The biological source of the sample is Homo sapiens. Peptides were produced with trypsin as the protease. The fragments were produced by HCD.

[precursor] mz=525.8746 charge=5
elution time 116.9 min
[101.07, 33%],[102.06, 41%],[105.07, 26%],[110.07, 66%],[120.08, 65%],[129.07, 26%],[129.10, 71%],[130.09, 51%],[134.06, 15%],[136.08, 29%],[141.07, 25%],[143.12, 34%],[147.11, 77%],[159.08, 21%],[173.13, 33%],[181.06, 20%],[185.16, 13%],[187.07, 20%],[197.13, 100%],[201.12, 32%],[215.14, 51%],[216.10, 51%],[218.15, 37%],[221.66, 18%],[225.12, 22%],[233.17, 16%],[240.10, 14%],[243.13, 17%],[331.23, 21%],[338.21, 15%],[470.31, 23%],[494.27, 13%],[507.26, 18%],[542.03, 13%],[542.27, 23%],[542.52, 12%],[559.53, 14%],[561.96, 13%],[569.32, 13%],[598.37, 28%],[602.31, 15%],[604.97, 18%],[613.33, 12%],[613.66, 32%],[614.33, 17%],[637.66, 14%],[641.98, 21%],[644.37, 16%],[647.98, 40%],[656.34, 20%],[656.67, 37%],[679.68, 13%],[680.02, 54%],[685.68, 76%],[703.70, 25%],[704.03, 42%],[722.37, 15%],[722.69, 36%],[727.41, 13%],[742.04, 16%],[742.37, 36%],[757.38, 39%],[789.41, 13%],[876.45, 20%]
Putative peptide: ELLSQLEETRHLYHSSQNELAK 99%
Chemical formula: C113H181N33O39; Theoretical neutral mass: 2624.3194 Da; Source protein: Golgin subfamily B member 1 (GOLGB1, Q14789)
Fragment matches:
immonium Q 101.07
a(1) 102.06
immonium H 110.07
y(1)-H2O 129.10
y(1)-NH3 130.09
immonium Y 136.08
y(1) 147.11
y(2)-NH3 201.12
a(2) 215.14
int(SQ) 216.10
y(2) 218.15
b(2)-H2O 225.12
b(2) 243.13
y(3) 331.23
b(3)-H2O 338.21
y(9)^2 507.26
y(14)^3 561.96
y(15)^3 604.97
y(16)^3 647.98
y(17)^3 685.68
b(18)^3 722.69
y(19)^3 757.38
y(7) 789.41
y(8) 876.45